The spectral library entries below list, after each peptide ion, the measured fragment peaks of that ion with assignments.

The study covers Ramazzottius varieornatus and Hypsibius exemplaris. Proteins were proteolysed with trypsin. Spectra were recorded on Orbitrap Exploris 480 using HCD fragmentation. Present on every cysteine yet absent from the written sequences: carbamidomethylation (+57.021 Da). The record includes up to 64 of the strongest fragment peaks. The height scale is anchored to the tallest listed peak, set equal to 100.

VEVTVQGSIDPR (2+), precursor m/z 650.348
136.076 3
147.112 2
173.092 2
173.128 4
175.119 5 y_1
183.113 3
201.124 26 a_2
227.839 2
228.134 3 int. VQ
229.118 44 b_2
244.169 2
255.144 3 y_2-NH3
272.172 100 y_2
272.210 3
282.180 3
288.119 2
312.156 4 int. EVT-H2O
313.117 2
324.128 4
328.186 6 b_3
329.185 3
330.164 2 int. EVT
384.208 2
411.225 14 b_4-H2O
429.235 8 b_4
482.286 2
501.228 2
510.293 4 b_5-H2O
576.785 2
587.319 3 y_5
601.409 2
644.335 15 y_6
679.381 2
735.387 3
755.366 2 y_7-NH3
772.397 21 y_7
864.486 4
871.462 14 y_8
898.462 5
899.449 2
956.478 2
972.507 19 y_9
977.567 2
1071.576 10 y_10
Posterior probability: 0.99

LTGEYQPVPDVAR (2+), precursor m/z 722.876
172.660 3
187.144 10 a_2
209.550 3
215.139 6 b_2
225.124 3
254.152 4 b_3-H2O
288.120 7 int. TGE
292.130 9 int. YQ
345.224 6 y_3
350.133 4 int. GEY
401.202 7 b_4
451.185 5 int. TGEY
536.269 5 a_5
557.300 16 y_5
564.270 4 b_5
579.237 3
674.325 4 b_6-H2O
753.285 2
753.426 100 y_7
864.452 7 y_8-NH3
881.491 14 y_8
899.481 5
1009.502 4
1044.549 20 y_9
1202.609 5
1230.623 11 y_11
1231.608 7
Posterior probability: 0.99

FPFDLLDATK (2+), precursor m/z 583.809
129.102 16 y_1-H2O
130.087 10 y_1-NH3
147.113 23 y_1
151.031 8
171.347 8
187.145 12
217.134 79 a_2
245.129 34 b_2
247.591 8
248.160 12 y_2
294.668 11
319.198 14 y_3
360.155 16 int. PFD
415.190 9
434.229 18 y_4
476.828 9
510.272 92 y_9 2+
547.311 19 y_5
586.331 10
660.392 26 y_6
701.352 14 int. PFDLLD
757.676 10
775.419 68 y_7
904.473 10 y_8-H2O
922.493 100 y_8
973.189 10
1019.531 20 y_9
Posterior probability: 0.99